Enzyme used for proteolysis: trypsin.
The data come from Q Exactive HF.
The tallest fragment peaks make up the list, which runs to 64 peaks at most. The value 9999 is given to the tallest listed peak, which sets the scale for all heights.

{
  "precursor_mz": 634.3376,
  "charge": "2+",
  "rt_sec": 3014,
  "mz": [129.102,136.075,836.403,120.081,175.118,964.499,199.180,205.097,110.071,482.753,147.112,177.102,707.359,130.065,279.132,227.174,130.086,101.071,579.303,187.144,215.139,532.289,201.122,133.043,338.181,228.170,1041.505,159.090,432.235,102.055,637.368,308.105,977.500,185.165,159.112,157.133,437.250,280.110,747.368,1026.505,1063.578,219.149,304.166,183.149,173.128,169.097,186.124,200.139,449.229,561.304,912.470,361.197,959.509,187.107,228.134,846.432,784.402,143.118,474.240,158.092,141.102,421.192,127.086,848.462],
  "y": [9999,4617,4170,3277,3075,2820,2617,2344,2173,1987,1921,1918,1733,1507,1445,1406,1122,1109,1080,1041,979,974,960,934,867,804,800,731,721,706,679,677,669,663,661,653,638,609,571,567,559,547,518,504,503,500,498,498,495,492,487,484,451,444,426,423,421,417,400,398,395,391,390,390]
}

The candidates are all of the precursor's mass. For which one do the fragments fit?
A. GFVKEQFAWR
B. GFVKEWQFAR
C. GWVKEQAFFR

A, which is GFVKEQFAWR. Tally of matched b and y ions: 13 for A, 11 for B and 1 for C.

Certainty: 90%
Marked peaks: 101.071 -> imm(Q); 102.055 -> imm(E); 120.081 -> imm(F); 158.092 -> y1-NH3+; 159.090 -> imm(W); 175.118 -> y1+; 177.102 -> a2+; 205.097 -> b2+; 304.166 -> b3+; 361.197 -> y2+; 432.235 -> y3+; 474.240 -> y7-NH3++; 482.753 -> y7++; 532.289 -> y8++; 561.304 -> b5+; 579.303 -> y4+; 707.359 -> y5+; 836.403 -> y6+; 964.499 -> y7+; 1063.578 -> y8+